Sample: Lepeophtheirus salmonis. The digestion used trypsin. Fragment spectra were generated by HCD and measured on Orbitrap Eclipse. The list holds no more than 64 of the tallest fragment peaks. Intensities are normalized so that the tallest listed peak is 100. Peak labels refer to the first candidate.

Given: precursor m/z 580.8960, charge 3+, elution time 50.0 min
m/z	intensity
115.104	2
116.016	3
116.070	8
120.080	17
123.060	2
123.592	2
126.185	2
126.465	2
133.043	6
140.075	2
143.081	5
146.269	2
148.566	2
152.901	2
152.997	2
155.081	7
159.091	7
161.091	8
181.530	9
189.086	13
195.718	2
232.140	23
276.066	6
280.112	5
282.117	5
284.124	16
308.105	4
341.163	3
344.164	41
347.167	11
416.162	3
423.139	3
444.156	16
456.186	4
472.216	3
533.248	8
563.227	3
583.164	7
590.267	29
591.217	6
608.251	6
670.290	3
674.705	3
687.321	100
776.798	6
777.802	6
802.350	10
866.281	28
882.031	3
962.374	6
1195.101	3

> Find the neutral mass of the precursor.
1739.666 Da, where the mass equals 3 times (m/z − 1.00728).

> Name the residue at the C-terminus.
R, arginine.

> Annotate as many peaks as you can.
imm. F = 120.080, imm. C(cam) = 133.043, int(PG) = 155.081, imm. W = 159.091, a2 = 161.091, b2 = 189.086, y2 = 232.140, int(C(cam)D) = 276.066, int(C(cam)F-CO) = 280.112, int(PGE) = 284.124, int(C(cam)F) = 308.105, y6 2+ = 344.164, y3 = 347.167, int(PGEC(cam)) = 444.156, int(DPGW) = 456.186, y4 = 533.248, int(C(cam)FC(cam)D) = 583.164, y5 = 590.267, y6-NH3 = 670.290, y6 = 687.321, y13 2+ = 776.798, y7 = 802.350, y8 = 962.374

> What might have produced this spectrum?
STPGEC(cam)FC(cam)DPGWDGR
ID confidence: very strong

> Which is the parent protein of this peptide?
Female cement gland secreted 3 (A0A649ZU48), residues 174 to 188 (shared; other genes: 1).